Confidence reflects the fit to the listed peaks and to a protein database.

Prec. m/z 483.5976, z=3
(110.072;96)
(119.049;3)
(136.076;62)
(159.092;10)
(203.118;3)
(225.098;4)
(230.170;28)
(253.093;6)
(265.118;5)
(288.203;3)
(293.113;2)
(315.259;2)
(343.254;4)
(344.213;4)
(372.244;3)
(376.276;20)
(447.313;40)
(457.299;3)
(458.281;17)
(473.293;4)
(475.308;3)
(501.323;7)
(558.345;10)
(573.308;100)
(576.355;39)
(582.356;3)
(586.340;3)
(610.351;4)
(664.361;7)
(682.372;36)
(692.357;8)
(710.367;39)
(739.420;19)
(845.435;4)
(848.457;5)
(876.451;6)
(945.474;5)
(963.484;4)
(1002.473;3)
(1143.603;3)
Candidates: {"[+229.1629]-LDDHYEAK[+229.1629]": "99%"}
Molecular formula: C59[13C]8H103N13[15N]2O20; Monoisotopic mass: 1447.7713 Da; Explained intensity: 86%; Precursor neutral mass: 1447.771 Da
Fragment assignments:
| m/z | ion |
|---|---|
| 573.308 | b3 |
| 110.072 | immonium H |
| 136.076 | immonium Y |
| 447.313 | y2 |
| 576.355 | y3 |
| 710.367 | b4 |
| 682.372 | a4 |
| 230.170 | cleaved tag |
| 376.276 | y1 |
| 739.420 | y4 |
| 458.281 | b2 |
| 558.345 | y3-H2O |
| 692.357 | b4-H2O |
| 253.093 | int(DH) |
| 265.118 | int(YE-CO) |
| 343.254 | b1 |
| 225.098 | int(DH-CO) |
| 1002.473 | b6 |
| 293.113 | int(YE) |
| 315.259 | a1 |

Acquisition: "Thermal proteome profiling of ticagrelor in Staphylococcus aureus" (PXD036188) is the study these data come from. The sample was prepared from Staphylococcus aureus. The sample: tmt mix: ticagrelor doses and temperatures (2D thermal proteome profiling). Protein cleavage by trypsin. MS instrument: Q Exactive.